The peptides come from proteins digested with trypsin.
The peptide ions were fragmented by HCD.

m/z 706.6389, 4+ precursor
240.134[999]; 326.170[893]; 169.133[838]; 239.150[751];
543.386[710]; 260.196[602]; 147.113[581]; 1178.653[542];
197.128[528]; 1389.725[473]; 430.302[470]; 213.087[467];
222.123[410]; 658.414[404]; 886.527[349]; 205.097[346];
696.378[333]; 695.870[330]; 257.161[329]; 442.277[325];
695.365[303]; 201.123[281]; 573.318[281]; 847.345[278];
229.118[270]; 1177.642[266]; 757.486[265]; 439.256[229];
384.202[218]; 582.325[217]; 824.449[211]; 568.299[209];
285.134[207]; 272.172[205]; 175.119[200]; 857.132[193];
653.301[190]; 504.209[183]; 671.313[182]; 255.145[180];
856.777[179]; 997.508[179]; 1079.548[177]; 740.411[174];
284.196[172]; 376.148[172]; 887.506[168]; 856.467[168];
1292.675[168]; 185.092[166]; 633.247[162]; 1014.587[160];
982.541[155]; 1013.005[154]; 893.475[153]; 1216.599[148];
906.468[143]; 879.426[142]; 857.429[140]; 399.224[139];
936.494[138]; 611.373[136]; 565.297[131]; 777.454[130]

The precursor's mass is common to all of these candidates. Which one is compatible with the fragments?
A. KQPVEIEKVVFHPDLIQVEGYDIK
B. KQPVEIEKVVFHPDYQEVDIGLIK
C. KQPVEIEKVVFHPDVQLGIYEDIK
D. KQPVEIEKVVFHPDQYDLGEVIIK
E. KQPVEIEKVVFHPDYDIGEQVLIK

It is B, KQPVEIEKVVFHPDYQEVDIGLIK. Count of matched b and y ions: 11 for A, 17 for B, 11 for C, 13 for D and 12 for E.

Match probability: 0.99
Fragment assignments: y(1) = 147.113; int(PV-28) = 169.133; int(PD-28) = 185.092; int(PV) = 197.128; int(VE-28) = 201.123; int(PD) = 213.087; int(VE) = 229.118; b(2)-18 = 239.150; b(2)-17 = 240.134; b(2) = 257.161; y(2) = 260.196; int(IGL) = 284.196; int(FH) = 285.134; int(PVE) = 326.170; int(PDY) = 376.148; int(VFH) = 384.202; int(DIGL) = 399.224; y(4) = 430.302; int(PVEI) = 439.256; int(PDYQ) = 504.209; y(5) = 543.386; b(5)-17 = 565.297; int(PVEIE) = 568.299; b(5) = 582.325; int(PDYQE) = 633.247; y(6) = 658.414; y(12)^2 = 695.365; y(12)^2 M+1 = 695.870; y(7) = 757.486; b(7) = 824.449; y(22)^3 = 856.467; y(8) = 886.527; y(16)^2 = 936.494; y(9) = 1014.587; y(10) = 1177.642; y(11) = 1292.675; y(12) = 1389.725